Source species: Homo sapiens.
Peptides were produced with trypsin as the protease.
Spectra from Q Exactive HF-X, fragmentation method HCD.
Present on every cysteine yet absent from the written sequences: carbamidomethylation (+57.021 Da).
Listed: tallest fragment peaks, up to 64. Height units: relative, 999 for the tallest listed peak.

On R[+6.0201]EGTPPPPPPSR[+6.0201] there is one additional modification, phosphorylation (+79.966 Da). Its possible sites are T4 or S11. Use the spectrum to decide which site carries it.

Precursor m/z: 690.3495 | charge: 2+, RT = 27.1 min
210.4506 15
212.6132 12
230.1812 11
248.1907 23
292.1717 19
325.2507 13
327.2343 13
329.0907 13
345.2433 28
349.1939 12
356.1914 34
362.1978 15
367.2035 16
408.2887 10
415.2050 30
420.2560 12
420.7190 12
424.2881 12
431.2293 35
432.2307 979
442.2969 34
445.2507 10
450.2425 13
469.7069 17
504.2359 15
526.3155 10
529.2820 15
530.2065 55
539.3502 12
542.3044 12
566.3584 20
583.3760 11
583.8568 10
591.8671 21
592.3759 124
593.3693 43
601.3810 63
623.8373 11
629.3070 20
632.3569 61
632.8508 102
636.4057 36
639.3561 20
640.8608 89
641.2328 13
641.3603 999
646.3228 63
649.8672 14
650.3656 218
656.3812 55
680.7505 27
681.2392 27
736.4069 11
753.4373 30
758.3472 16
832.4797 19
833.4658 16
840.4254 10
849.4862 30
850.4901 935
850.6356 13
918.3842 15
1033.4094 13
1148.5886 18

Modified at T4: R[+6.0201]EGT[+79.9663]PPPPPPSR[+6.0201]. Putting the modification on T4 matches b4 at 530.2065, y6 at 656.3812 and y8 at 850.4901; putting it on S11 does not.

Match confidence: very high, 99%
Matched peaks: 656.3812 is y6; 753.4373 is y7 +P; 850.4901 is y8 +P; 292.1717 is b2 +R[+6.0201]E; 349.1939 is b3 +G; 530.2065 is b4 +T[+79.9663]; 445.2507 is y4-NH3; 542.3044 is y5-NH3; 639.3561 is y6-NH3; 736.4069 is y7-NH3; 832.4797 is y8-H2O; 833.4658 is y8-NH3; 432.2307 is b4-H3PO4; 529.2820 is b5-H3PO4; 362.1978 is b7-H3PO4++; 641.3603 is precursor-H3PO4++